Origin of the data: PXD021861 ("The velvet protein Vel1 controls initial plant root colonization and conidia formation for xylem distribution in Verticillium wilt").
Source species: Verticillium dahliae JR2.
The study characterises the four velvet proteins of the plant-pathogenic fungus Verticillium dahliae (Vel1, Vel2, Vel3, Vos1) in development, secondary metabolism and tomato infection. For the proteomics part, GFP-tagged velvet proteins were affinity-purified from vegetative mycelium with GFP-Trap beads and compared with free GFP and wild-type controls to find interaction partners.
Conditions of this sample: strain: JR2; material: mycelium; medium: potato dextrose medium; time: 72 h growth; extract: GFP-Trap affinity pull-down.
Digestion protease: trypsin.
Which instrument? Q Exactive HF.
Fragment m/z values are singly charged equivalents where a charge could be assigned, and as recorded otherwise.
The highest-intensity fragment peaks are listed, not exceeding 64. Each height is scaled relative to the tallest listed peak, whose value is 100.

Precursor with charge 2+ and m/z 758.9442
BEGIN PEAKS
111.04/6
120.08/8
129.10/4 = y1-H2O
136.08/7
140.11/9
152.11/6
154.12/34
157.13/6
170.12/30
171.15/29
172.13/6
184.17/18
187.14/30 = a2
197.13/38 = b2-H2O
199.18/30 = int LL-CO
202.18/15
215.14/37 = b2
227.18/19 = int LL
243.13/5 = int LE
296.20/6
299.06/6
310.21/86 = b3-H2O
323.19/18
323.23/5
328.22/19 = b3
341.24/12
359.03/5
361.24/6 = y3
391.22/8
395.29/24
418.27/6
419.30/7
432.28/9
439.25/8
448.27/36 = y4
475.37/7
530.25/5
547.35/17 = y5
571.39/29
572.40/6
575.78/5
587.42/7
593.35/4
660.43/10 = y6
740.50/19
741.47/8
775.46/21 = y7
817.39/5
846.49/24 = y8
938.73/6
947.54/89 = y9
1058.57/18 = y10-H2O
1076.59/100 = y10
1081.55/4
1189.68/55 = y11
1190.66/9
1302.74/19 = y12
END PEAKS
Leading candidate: LTLLETADLVSTLK 0.99
Modifications: none
Formula: C68H121N15O23
Intensity explained: 62%
Backbone bonds with an ion: 10 of 13
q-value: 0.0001
Order not fixed by the main ion series: L1-T2, T12-K14